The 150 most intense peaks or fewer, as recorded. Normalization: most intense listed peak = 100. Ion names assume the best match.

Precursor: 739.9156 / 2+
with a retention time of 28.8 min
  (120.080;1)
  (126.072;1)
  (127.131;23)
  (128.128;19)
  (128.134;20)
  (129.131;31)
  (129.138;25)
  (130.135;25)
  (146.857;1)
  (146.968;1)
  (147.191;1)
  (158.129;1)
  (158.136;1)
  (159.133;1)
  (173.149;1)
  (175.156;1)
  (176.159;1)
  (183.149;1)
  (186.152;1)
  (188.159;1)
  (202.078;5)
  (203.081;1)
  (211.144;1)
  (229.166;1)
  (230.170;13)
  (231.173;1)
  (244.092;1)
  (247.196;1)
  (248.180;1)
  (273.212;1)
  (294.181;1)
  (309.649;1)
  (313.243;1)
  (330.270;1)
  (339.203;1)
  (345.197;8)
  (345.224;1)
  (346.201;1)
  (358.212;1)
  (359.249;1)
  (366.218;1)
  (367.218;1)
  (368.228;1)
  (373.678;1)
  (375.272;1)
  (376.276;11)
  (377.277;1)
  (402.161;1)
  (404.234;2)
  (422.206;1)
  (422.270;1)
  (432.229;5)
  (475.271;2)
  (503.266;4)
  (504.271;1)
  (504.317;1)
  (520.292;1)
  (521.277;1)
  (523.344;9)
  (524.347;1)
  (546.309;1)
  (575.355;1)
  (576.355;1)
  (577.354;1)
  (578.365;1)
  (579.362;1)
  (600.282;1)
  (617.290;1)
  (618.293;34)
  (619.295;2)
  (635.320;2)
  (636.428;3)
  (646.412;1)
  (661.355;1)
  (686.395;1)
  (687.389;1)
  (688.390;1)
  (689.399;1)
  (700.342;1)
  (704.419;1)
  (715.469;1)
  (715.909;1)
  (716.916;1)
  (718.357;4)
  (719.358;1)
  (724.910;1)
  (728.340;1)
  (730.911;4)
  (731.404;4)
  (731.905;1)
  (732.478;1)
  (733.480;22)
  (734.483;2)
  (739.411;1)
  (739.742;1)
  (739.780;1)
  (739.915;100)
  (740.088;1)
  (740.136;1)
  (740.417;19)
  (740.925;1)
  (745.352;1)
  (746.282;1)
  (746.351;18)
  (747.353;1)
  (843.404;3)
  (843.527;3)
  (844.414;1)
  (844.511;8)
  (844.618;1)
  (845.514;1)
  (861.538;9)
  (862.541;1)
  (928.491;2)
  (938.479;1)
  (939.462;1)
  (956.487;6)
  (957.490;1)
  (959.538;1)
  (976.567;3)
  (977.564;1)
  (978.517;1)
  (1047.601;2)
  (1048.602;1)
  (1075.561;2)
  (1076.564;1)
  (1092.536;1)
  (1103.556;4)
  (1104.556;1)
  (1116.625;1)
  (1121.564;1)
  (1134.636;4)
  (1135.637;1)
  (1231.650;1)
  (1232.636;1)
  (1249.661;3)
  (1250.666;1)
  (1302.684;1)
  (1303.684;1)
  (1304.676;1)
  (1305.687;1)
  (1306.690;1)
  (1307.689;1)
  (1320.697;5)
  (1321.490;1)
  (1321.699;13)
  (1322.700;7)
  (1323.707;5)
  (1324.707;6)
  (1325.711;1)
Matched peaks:
376.28	y1
523.34	y2
636.43	y3
733.48	y4
861.54	y5
976.57	y6
1047.60	y7
1134.64	y8
345.20	b1
432.23	b2
503.27	b3
618.29	b4
746.35	b5
843.40	b6
956.49	b7
1103.56	b8
359.25	y1-NH3
715.47	y4-H2O
844.51	y5-NH3
959.54	y6-NH3
1116.63	y8-H2O
600.28	b4-H2O
728.34	b5-H2O
938.48	b7-H2O
939.46	b7-NH3
404.23	a2
475.27	a3
718.36	a5
928.49	a7
1075.56	a8
730.91	precursor-H2O^2
739.92	precursor^2
183.15	int(PL-CO)
211.14	int(PL)
244.09	int(N[+0.9840]Q)
339.20	int(QPL)
358.21	int(PLF)
402.16	int(SAN[+0.9840]Q)
120.08	immonium F
230.17	tag ion
127.13	reporter ion
128.13	reporter ion
128.13	reporter ion
129.13	reporter ion
129.14	reporter ion
130.14	reporter ion
231.17	tag ion 13C
346.20	b1 13C
377.28	y1 13C
504.27	b3 13C
524.35	y2 13C
619.30	b4 13C
719.36	a5 13C
734.48	y4 13C
740.42	precursor^2 13C
740.93	precursor^2 13C2
747.35	b5 13C
844.41	b6 13C
845.51	y5-NH3 13C
862.54	y5 13C
957.49	b7 13C
977.56	y6 13C
1048.60	y7 13C
1076.56	a8 13C
1104.56	b8 13C
1135.64	y8 13C
Assignment: [+229.1629]-DSAN[+0.9840]QPLFK[+229.1629]
Estimated confidence: 99%
Lower-ranked matches: n/a
Mods: a TMT 6/10/11-plex tag on the N-terminus, deamidation on N4 and a TMT 6/10/11-plex tag on K9
Elemental formula: C61[13C]8H109N13[15N]2O20
Calculated monoisotopic mass: 1477.8182 Da
Intensity explained: 83%
Cleavages seen: 8 of 8
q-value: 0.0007
From protein: DUF5103 domain-containing protein (EU348_06005, A0A411DK97)
Neutral mass: 1477.817 Da
Order not shown by the fragments: none

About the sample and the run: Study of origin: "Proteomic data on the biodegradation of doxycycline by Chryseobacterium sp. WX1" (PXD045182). The analysed material came from Chryseobacterium sp. P567. The sample: strain: WX1; material: cells; time: 24 h; medium: doxycycline degradation medium. The peptides result from digestion with trypsin. Fragmentation was carried out by HCD, with Orbitrap Exploris 480 as the instrument.